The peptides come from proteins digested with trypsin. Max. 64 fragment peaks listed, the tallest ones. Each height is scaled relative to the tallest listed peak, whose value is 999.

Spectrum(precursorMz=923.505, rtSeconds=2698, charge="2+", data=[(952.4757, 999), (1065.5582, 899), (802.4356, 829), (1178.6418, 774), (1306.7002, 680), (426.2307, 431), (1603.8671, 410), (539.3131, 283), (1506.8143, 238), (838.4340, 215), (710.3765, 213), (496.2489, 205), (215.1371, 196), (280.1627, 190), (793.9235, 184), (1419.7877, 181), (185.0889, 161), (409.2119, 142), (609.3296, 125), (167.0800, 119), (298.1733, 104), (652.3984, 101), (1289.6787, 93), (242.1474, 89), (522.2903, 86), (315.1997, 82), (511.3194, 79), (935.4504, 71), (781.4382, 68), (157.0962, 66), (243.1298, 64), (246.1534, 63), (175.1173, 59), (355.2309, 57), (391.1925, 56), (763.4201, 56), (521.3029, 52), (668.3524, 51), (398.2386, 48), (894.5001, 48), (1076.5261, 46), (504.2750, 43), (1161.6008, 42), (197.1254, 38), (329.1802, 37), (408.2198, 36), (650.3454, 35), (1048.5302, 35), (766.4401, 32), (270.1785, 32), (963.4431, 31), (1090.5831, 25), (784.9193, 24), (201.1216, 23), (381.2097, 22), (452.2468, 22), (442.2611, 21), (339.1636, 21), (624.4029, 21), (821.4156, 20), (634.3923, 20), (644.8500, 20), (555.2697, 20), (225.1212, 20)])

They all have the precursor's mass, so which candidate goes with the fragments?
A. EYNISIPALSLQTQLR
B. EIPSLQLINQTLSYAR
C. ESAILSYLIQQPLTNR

The peptide is EIPSLQLINQTLSYAR (B). Matched b and y ions: 1 for A, 18 for B and 1 for C.

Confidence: 0.99
Matched peaks: [(157.0962, "internal-PS-CO"), (167.0800, "internal-PS-H2O"), (175.1173, "y1"), (185.0889, "internal-PS"), (201.1216, "internal-SL"), (215.1371, "a2"), (225.1212, "b2-H2O"), (242.1474, "internal-LQ"), (243.1298, "b2"), (246.1534, "y2"), (280.1627, "internal-IPS-H2O"), (298.1733, "internal-IPS"), (329.1802, "internal-SLQ"), (355.2309, "internal-LQL"), (409.2119, "y3"), (426.2307, "internal-PSLQ"), (442.2611, "internal-SLQL"), (496.2489, "y4"), (522.2903, "b5-H2O"), (539.3131, "internal-PSLQL"), (609.3296, "y5"), (644.8500, "y11-H2O^2"), (650.3454, "b6-H2O"), (652.3984, "internal-PSLQLI"), (668.3524, "b6"), (710.3765, "y6"), (763.4201, "b7-H2O"), (781.4382, "b7"), (793.9235, "y14-NH3^2"), (802.4356, "y14^2"), (838.4340, "y7"), (935.4504, "y8-NH3"), (952.4757, "y8"), (1048.5302, "y9-NH3"), (1065.5582, "y9"), (1178.6418, "y10"), (1289.6787, "y11-NH3"), (1306.7002, "y11"), (1419.7877, "y12"), (1506.8143, "y13"), (1603.8671, "y14")]